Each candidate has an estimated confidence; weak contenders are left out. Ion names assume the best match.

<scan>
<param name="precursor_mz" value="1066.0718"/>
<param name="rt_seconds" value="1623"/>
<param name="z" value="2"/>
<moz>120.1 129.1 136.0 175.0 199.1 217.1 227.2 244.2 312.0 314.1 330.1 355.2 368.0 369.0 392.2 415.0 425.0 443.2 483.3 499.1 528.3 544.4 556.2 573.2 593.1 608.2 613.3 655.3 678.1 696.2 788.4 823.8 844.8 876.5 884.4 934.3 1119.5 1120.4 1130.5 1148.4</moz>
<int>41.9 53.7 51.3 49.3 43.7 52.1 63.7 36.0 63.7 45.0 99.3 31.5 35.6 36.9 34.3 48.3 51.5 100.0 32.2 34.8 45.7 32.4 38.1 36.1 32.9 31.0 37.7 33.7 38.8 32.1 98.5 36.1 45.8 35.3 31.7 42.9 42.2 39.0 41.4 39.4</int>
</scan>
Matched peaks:
608.2: y_5
1148.4: y_10
788.4: y_14^2
844.8: y_15^2
227.2: b_2
314.1: b_3
443.2: b_4
556.2: b_5
129.1: y_1-18
199.1: a_2
Likeliest peptide: ILSELPTTQGQLLENM[Oxidation]SLK
Probability: 90%
Modified residues: oxidation on M16
Monoisotopic mass: 2130.1242 Da
Explained intensity: 31%
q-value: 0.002
Protein's organism: Drosophila melanogaster

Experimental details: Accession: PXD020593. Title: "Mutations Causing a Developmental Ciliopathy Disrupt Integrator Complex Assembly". Organisms in this study: Drosophila melanogaster and Homo sapiens. Sample details: strain: S2. Digested with trypsin. Measured on Orbitrap Fusion. The fragment scans are low resolution (about ±0.5 m/z).